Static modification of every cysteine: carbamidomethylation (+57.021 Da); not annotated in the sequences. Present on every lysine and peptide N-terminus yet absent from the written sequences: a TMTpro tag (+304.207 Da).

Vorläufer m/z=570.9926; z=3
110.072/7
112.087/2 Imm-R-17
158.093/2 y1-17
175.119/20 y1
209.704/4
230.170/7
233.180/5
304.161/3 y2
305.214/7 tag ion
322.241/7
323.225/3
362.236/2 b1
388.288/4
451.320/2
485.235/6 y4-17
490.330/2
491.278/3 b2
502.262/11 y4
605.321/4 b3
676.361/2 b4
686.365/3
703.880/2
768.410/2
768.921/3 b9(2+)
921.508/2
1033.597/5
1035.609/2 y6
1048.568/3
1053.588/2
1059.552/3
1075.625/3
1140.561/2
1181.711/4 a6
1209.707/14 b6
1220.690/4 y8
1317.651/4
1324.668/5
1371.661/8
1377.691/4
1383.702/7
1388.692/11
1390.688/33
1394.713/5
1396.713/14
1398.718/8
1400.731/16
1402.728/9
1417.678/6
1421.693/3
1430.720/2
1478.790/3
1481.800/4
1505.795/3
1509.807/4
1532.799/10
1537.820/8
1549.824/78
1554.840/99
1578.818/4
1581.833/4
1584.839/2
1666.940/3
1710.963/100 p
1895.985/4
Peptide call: GENATKPTER
Match probability: 90%
Modifications: only the fixed ones | Error: +0.1 ppm | Intensity explained: 31% | Neutral mass: 1709.956 Da

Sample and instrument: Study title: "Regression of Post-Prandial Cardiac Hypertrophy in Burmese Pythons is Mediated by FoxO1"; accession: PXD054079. The sample under study is from Python bivittatus. The sample was digested using trypsin. Source instrument: Q Exactive HF-X. Processing: isotope clusters collapsed and converted to charge 1; other peaks left as measured.